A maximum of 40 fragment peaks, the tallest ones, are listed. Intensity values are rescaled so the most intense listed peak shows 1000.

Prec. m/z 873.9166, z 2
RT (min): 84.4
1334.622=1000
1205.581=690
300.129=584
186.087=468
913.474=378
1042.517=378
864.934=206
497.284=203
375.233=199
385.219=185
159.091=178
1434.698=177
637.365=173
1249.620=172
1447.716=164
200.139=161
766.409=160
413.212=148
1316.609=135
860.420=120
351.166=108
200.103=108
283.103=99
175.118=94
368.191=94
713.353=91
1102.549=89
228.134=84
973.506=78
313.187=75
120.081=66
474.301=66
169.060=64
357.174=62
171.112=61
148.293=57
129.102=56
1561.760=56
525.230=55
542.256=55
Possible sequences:
1. ANNIEYEFEYVSLR (confident)
Chemical formula: C79H115N19O26
Precursor error: -4.2 ppm
Matched intensity: 75%
Bonds covered: 11 of 13
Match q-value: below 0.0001
Protein match: GST N-terminal domain-containing protein (Mp_4g23710, A0AAF6BD26)
Position in protein: 23-36
Protein's organism: Marchantia polymorpha
Stretches of unproven order: A1-N2, S12-L13
Marked peaks: 1334.622 (y10) | 1205.581 (y9) | 300.129 (b3) | 186.087 (b2) | 913.474 (y7) | 1042.517 (y8) | 375.233 (y3) | 385.219 (a4) | 637.365 (y5) | 1447.716 (y11) | 200.139 (NI-CO internal) | 766.409 (y6) | 413.212 (b4) | 1316.609 (y10-H2O) | 283.103 (b3-NH3) | 175.118 (y1) | 228.134 (NI internal) | 120.081 (immonium F) | 474.301 (y4) | 169.060 (b2-NH3) | 357.174 (NIE internal) | 1561.760 (y12) | 525.230 (b5-NH3) | 542.256 (b5)
Likely co-fragmented peptide: QAIGQFELFTDGPAPR/2 at m/z 873.95, with 200.103 (b2) | 313.187 (b3) | 497.284 (y5) | 713.353 (y7) | 860.420 (y8) | 973.506 (y9) | 1102.549 (y10) | 1249.620 (y11) | 1434.698 (y13)

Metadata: The sample was obtained from Marchantia polymorpha. Cleaved with trypsin. How were the spectra acquired? On Q Exactive Plus, using HCD.